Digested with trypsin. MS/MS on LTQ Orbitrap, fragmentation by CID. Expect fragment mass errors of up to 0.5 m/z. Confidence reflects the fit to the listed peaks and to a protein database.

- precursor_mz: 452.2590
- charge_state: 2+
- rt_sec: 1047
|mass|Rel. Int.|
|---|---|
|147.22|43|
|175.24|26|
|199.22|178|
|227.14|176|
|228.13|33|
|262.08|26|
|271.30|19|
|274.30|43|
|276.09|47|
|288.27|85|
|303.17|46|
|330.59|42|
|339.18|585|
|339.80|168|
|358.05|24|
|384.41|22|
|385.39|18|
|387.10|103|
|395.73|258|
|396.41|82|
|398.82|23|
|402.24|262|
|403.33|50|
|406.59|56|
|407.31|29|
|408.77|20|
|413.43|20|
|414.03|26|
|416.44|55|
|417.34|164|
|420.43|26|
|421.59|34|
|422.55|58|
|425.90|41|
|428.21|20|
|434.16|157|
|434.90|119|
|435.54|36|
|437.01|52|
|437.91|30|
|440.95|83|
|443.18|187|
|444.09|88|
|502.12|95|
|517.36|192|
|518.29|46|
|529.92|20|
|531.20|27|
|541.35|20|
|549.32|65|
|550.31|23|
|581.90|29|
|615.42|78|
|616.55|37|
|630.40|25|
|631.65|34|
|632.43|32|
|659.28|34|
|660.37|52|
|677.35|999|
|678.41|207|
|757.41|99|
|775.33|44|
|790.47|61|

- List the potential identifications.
  LLC[+57.0215]DVRK
Match probability: 0.99
Other contenders: none

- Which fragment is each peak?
  y5: 677.35
y5^2: 339.18
y3: 402.24
y6^2: 395.73
y5 isotope: 678.41
y4: 517.36
parent-H2O^2: 443.18
a2: 199.22
b2: 227.14
b3: 387.10
b6: 757.41
b4: 502.12
y6: 790.47
y5-NH3: 660.37
y3 isotope: 403.33
y4 isotope: 518.29
y2: 303.17
y1: 147.22
y5-H2O: 659.28